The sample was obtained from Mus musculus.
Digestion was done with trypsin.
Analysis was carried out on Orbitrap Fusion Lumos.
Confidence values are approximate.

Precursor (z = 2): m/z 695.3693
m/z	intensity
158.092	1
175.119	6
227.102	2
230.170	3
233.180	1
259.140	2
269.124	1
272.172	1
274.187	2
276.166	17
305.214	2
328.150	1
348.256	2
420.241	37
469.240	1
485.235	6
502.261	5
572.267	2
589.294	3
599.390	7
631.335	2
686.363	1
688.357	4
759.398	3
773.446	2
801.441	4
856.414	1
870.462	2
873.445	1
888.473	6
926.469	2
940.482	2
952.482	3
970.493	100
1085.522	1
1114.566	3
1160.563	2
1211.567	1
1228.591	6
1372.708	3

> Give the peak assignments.
y1-NH3 158.092
y1 175.119
internal-PE 227.102
y2-NH3 259.140
internal-PNG 269.124
y2 276.166
whole tag 305.214
internal-PET 328.150
b1 420.241
internal-PNGLS 469.240
y4-NH3 485.235
y4 502.261
y5-NH3 572.267
y5 589.294
b3 631.335
precursor-H2O++ 686.363
b4 688.357
y7 759.398
a5 773.446
b5 801.441
y8-NH3 856.414
b6-H2O 870.462
y8 873.445
b6 888.473
y9-H2O 952.482
y9 970.493
b8 1114.566

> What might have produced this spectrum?
1) [TMTpro]-DPNGLSPETR, almost certain

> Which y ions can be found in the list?
y1, y2, y4, y5, y7, y8 and y9.

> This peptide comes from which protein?
Retinol-binding protein 4 (Rbp4, Q00724), residues 158 to 167.

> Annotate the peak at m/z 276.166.
The identity of the m/z 276.166 peak is y2: the last 2 residues (TR), charge 1+.